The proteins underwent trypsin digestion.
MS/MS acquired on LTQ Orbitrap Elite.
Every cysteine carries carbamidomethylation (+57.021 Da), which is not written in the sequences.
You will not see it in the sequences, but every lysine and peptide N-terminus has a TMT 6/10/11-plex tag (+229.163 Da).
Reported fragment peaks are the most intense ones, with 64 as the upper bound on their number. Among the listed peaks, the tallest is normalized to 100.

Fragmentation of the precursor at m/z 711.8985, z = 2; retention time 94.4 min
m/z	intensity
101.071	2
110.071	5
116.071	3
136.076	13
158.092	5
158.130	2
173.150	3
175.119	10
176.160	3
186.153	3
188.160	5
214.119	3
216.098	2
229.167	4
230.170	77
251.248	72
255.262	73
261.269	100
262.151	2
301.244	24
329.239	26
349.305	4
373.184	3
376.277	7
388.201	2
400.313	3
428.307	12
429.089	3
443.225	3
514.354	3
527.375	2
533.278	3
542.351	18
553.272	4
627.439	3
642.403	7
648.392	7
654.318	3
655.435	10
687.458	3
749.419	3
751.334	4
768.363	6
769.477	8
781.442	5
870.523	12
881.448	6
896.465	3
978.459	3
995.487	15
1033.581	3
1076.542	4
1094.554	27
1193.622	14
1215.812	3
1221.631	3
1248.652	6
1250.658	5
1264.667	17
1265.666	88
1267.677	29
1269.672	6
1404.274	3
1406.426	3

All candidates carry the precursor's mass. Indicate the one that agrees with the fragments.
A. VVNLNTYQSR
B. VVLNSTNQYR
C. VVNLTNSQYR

A, VVNLNTYQSR. The number of matched b and y ions is 15 for A, 7 for B and 11 for C.

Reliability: 99%
Matched peaks: 101.071: imm. Q | 136.076: imm. Y | 158.092: y1-NH3 | 175.119: y1 | 230.170: whole tag | 262.151: y2 | 301.244: a1 | 329.239: b1 | 373.184: y3-NH3 | 400.313: a2 | 428.307: b2 | 443.225: internal NLNT | 514.354: a3 | 542.351: b3 | 553.272: y4 | 627.439: a4 | 654.318: y5 | 655.435: b4 | 751.334: y6-NH3 | 768.363: y6 | 769.477: b5 | 870.523: b6 | 881.448: y7 | 978.459: y8-NH3 | 995.487: y8 | 1033.581: b7 | 1076.542: y9-H2O | 1094.554: y9
Further peaks fit a co-eluting peptide: VVVDYNQK [z=2] - 376.277: y1 | 527.375: b3 | 642.403: b4 | 781.442: y4 | 896.465: y5